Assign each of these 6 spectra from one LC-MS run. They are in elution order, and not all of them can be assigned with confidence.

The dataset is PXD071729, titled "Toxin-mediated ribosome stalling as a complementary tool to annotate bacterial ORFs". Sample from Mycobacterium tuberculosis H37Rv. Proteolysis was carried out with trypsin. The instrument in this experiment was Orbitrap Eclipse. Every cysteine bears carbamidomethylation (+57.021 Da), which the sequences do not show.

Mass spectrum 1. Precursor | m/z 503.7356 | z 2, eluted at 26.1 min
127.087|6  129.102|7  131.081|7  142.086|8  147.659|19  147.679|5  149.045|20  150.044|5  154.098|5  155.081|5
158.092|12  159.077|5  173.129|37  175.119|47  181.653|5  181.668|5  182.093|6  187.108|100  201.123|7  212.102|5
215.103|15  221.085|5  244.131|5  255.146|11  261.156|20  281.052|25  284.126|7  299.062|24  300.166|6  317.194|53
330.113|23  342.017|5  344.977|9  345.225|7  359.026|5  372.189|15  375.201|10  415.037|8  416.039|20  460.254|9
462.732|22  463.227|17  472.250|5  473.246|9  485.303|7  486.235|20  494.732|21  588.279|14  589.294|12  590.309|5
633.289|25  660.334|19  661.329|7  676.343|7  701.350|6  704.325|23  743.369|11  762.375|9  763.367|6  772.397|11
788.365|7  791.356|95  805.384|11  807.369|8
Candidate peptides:
1) QAM[Oxidation]AEDAVR (confidence 90%)
Identified fragments:
y(1)-NH3	158.092
y(1)	175.119
b(2)-H2O	182.093
b(3)-NH3	330.113
y(3)	345.225
y(4)	460.254
precursor-H2O++	494.732
y(5)	589.294
y(6)	660.334
y(7)-CH4SO	743.369
y(7)	807.369

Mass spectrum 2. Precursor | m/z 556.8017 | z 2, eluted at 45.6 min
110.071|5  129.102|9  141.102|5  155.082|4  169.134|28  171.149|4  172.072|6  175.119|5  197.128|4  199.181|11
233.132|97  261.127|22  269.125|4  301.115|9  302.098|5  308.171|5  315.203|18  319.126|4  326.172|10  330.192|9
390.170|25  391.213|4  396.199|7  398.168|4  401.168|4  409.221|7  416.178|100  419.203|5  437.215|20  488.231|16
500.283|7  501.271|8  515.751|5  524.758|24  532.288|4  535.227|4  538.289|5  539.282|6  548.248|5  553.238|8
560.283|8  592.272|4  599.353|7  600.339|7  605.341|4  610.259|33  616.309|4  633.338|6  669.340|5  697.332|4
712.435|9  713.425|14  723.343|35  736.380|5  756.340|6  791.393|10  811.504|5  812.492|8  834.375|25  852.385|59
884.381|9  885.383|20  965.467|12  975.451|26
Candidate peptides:
1) N[Deamidated]GEVLVGQPAK (confidence 60%)
2) something else (confidence 40%)
Identified fragments:
y(1)-H2O	129.102
b(3)	302.098
y(3)	315.203
b(4)	401.168
y(5)	500.283
y(6)	599.353
y(7)	712.435
y(8)	811.504

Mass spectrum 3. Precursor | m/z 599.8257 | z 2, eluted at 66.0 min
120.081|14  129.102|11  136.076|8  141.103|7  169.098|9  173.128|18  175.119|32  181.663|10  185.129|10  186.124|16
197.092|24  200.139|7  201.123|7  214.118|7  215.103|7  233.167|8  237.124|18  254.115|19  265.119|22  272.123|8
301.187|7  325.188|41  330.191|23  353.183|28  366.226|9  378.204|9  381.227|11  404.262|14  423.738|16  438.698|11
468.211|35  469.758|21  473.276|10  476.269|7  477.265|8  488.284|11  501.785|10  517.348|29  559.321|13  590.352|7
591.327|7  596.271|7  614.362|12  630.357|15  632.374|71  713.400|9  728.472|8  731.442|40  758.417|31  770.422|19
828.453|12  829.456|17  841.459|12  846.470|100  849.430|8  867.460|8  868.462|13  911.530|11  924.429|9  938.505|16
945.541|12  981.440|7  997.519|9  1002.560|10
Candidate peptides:
1) VN[Ammonia-loss]GVDVDLTKR (confidence 75%)
2) something else (confidence 25%)
Identified fragments:
a(2)	169.098
y(1)	175.119
b(2)	197.092
internal-VD	215.103
b(3)	254.115
internal-GVD	272.123
a(4)	325.188
b(4)	353.183
y(6)++	366.226
y(3)	404.262
y(7)++	423.738
b(5)	468.211
y(8)++	473.276
y(9)++	501.785
y(4)	517.348
y(5)-H2O	614.362
y(5)	632.374
y(6)	731.442
y(7)-H2O	828.453
y(7)	846.470
y(8)	945.541
y(9)	1002.560

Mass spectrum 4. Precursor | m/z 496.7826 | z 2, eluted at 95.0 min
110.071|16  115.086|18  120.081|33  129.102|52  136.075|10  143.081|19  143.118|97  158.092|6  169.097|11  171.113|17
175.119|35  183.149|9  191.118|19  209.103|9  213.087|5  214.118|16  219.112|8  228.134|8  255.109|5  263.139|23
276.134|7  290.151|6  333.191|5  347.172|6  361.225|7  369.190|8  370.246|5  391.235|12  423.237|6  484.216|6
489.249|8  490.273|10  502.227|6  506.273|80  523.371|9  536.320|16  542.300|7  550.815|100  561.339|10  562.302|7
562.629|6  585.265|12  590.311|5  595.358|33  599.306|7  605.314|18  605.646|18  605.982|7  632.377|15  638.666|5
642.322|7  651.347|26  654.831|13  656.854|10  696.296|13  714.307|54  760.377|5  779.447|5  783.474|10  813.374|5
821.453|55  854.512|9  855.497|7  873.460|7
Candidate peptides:
1) AAAFAGIKPF (confidence 90%)
Identified fragments:
a(2)	115.086
imm. F	120.081
b(2)	143.081
b(3)	214.118
y(2)	263.139
y(3)	391.235
b(6)	489.249
y(5)	561.339
y(6)	632.377
y(7)	779.447

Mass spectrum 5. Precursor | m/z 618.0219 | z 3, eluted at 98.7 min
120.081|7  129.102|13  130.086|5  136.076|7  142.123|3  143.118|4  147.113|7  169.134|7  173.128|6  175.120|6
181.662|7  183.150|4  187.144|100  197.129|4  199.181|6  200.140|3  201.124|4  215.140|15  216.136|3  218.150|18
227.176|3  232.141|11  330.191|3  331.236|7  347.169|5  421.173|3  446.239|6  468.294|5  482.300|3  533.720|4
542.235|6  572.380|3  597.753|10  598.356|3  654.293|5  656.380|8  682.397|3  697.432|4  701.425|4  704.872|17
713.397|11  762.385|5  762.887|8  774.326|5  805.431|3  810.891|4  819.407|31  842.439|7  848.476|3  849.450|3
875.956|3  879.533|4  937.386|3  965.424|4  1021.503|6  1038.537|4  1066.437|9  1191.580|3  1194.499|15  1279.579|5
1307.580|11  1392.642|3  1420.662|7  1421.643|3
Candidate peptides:
1) SKPTIAVVTLEGPIVN[Deamidated]GR (confidence 90%)
Identified fragments:
y(1)	175.120
b(2)	216.136
y(2)	232.141
y(3)	347.169
y(4)	446.239
b(6)	598.356
y(6)	656.380
b(7)	697.432
y(7)	713.397
y(8)	842.439
b(9)-H2O	879.533

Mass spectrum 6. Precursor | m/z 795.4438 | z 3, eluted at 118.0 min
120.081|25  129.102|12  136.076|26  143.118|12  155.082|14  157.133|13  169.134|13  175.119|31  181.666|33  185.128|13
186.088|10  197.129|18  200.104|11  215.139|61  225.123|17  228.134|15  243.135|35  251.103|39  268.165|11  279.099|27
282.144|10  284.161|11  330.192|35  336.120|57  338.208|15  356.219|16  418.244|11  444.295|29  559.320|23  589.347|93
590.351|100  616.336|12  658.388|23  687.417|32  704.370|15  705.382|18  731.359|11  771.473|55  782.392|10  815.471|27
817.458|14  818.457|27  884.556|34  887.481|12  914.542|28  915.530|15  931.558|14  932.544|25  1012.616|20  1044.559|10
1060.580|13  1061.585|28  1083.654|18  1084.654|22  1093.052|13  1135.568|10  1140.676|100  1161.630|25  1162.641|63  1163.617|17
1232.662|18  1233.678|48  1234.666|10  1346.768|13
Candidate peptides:
1) LGLPADARDYGIGAQILVDLGVR selected as M+2 (confidence 90%)
Identified fragments:
imm. Y	136.076
a(2)	143.118
y(1)	175.119
internal-GIG	228.134
internal-GLP	268.165
internal-DYG	336.120
y(4)	444.295
y(5)	559.320
y(6)	658.388
y(7)	771.473
y(8)	884.556
y(9)	1012.616
y(10)	1083.654
y(10) 13C	1084.654
y(11)	1140.676